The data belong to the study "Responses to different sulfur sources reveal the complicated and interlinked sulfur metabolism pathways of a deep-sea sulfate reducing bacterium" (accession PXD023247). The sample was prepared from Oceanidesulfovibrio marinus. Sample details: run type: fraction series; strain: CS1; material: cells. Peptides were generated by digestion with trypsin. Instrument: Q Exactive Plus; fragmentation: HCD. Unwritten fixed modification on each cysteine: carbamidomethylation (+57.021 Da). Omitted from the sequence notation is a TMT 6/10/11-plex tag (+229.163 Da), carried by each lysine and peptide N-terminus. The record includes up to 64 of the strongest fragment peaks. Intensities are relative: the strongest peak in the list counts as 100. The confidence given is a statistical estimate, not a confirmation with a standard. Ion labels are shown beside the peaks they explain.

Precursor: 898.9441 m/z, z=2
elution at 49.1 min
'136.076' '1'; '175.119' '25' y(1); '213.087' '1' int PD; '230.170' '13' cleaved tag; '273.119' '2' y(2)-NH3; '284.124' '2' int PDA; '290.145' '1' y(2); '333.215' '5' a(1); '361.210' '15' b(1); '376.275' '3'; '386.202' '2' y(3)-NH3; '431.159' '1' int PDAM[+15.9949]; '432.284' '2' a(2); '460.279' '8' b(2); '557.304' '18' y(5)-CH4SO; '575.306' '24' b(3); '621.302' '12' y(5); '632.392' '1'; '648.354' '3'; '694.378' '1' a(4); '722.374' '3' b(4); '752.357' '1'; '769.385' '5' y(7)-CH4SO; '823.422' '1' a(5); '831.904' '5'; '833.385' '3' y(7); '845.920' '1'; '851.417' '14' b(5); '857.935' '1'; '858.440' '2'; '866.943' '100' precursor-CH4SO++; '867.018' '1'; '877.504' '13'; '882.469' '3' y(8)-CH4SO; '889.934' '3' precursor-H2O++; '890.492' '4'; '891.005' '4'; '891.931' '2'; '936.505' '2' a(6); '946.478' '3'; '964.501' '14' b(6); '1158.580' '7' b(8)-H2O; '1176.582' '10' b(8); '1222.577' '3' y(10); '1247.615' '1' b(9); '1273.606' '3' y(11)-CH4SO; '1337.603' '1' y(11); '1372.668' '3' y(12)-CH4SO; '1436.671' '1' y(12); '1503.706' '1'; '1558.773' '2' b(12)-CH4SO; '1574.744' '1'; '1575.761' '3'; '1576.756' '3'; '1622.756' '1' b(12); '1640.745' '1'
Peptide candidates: {"MVDFEIPDAM[+15.9949]LDR": "99%"}
Calculated mass: 1795.8687 Da
Precursor error: +2.7 ppm
Neutral mass: 1795.874 Da
Residues whose order the peaks leave open: P7-D8, M10-L11